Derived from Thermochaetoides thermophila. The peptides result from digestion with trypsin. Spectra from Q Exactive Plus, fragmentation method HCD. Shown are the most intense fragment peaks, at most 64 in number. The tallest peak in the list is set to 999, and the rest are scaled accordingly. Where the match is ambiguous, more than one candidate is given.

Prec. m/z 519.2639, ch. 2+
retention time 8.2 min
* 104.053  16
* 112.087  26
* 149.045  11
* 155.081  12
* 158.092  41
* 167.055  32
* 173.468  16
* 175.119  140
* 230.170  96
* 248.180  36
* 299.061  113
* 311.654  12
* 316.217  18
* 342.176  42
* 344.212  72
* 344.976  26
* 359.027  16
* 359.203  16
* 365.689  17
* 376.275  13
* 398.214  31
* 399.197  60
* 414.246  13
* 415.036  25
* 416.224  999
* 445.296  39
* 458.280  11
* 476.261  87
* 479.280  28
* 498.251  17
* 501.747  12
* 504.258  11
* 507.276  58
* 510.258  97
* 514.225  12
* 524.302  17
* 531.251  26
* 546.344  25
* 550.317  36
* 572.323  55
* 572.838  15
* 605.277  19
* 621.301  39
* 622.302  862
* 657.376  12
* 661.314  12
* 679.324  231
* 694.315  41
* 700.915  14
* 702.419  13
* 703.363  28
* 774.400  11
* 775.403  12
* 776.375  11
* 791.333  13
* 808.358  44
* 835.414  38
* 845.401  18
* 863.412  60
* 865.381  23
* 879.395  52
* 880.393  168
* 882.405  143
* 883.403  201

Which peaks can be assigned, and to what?
175.119 y1 +R, 359.203 y3 +PS, 416.224 y4 +G, 531.251 y5 +D, 694.315 y6 +Y, 344.212 b1 +(tmt)-N, 507.276 b2 +Y, 622.302 b3 +D, 679.324 b4 +G, 776.375 b5 +P, 863.412 b6 +S, 158.092 y1-NH3, 342.176 y3-NH3, 398.214 y4-H2O, 399.197 y4-NH3, 514.225 y5-NH3, 605.277 b3-NH3, 661.314 b4-H2O, 845.401 b6-H2O, 316.217 a1, 479.280 a2, 835.414 a6, 510.258 precursor-H2O++, 155.081 GP internal, 112.087 imm(R-NH3), 230.170 whole tag

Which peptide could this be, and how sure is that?
1. (tmt)-NYDGPSR, probability 99%